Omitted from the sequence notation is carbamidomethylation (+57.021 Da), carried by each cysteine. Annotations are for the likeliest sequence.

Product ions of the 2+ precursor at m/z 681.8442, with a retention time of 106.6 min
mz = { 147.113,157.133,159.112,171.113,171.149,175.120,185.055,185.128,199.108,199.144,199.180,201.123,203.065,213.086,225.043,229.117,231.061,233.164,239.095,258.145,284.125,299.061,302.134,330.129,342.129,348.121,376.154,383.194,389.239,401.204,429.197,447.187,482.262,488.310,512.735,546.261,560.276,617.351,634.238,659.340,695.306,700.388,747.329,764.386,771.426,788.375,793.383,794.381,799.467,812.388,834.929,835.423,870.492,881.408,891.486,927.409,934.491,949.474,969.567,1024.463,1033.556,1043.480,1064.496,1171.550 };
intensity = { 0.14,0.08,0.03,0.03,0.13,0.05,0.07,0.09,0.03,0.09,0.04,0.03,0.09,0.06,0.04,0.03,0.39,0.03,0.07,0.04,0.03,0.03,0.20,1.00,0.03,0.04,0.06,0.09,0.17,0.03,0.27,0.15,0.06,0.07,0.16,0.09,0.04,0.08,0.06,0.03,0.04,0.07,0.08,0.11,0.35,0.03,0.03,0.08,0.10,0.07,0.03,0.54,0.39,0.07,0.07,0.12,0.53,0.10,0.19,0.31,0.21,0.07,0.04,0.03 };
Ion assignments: y1 = 147.113, VA internal = 171.113, VV-CO internal = 171.149, VV internal = 199.144, EV-CO internal = 201.123, a2 = 203.065, EV internal = 229.117, b2 = 231.061, y2-H2O = 258.145, a3 = 302.134, b3 = 330.129, AM[Oxidation]E internal = 348.121, M[Oxidation]EV internal = 376.154, y3 = 389.239, a4 = 401.204, b4 = 429.197, VAM[Oxidation]E internal = 447.187, y4 = 488.310, y5 = 617.351, y6-CH4SO = 700.388, y6 = 764.386, y7-CH4SO = 771.426, y7 = 835.423, y8-CH4SO = 870.492, y8 = 934.491, y9-CH4SO = 969.567, y9 = 1033.556
Peptide call: DDVVVAM[Oxidation]EVLEK
Est. probability: 99%
Modifications: oxidation on M7
Calculated mass: 1361.6748 Da
Share of listed intensity explained: 69%
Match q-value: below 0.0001
From protein: DNA gyrase subunit A (gyrA, Q6MRR7)
Protein positions: 696-707
Protein's organism: Bdellovibrio bacteriovorus
Measured neutral mass: 1361.674 Da
Residues the ladder does not order: L10-E11

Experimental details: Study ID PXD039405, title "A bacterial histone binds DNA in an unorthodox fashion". The sample: organism: Bdellovibrio bacteriovorus; material: cells; extract: whole cell extract; method: Q Exactive, HCD, 120 min gradient. Digest: trypsin. Fragmented by HCD.